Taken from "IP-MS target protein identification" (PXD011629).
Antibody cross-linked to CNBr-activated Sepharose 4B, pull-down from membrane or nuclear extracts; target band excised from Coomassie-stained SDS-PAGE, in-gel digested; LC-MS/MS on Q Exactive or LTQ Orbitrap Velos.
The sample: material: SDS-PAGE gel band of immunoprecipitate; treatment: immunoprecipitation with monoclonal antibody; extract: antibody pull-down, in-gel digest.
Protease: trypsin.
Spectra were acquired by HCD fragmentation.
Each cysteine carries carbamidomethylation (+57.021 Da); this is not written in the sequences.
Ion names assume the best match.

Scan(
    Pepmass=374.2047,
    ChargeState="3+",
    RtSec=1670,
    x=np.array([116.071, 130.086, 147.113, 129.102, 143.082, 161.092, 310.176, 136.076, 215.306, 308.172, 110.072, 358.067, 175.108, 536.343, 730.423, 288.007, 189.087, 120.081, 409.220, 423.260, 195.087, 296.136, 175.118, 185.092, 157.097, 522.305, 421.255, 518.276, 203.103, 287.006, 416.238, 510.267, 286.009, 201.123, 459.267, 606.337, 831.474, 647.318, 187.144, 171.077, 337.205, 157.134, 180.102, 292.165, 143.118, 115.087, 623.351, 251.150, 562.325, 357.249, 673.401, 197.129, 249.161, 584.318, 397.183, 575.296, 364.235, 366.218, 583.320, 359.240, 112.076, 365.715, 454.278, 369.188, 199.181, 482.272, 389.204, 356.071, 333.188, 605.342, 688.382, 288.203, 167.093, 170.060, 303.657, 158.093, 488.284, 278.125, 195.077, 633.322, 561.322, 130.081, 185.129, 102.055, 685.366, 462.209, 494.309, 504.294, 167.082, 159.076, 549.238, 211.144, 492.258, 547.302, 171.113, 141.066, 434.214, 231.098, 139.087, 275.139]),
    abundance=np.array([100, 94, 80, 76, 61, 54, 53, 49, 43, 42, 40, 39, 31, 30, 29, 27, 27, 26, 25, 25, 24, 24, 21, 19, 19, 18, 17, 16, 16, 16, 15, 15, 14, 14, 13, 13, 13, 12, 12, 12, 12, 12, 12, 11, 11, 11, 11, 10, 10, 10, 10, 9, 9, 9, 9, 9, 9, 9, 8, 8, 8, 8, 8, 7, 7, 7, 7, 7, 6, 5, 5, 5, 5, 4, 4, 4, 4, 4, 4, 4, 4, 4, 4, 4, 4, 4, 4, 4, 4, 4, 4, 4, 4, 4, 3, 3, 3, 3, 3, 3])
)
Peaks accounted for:
147.113 y1 +K
310.176 y2 +Y
423.260 y3 +I
536.343 y4 +L
673.401 y5 +H
337.205 y5^2+
730.423 y6 +G
365.715 y6^2+
831.474 y7 +T
416.238 y7^2+
189.087 b2 +ST
129.102 y1-H2O
130.086 y1-NH3
292.165 y2-H2O
171.077 b2-H2O
161.092 a2
278.125 int TGH-H2O
296.136 int TGH
308.172 int GHL
364.235 int HLI
397.183 int TTGH
409.220 int TGHL
421.255 int GHLI
110.072 H immonium
136.076 Y immonium
Proposed peptide: STTTGHLIYK
Assignment confidence: 99%
Modifications: none | Elemental formula: C50H81N13O16 | Calculated mass: 1119.5924 Da | Mass error: -0.1 ppm | Intensity explained: 46% | Cleavages seen: 8 of 9 | Precursor neutral mass: 1119.592 Da | Residues whose order the peaks leave open: S1-T2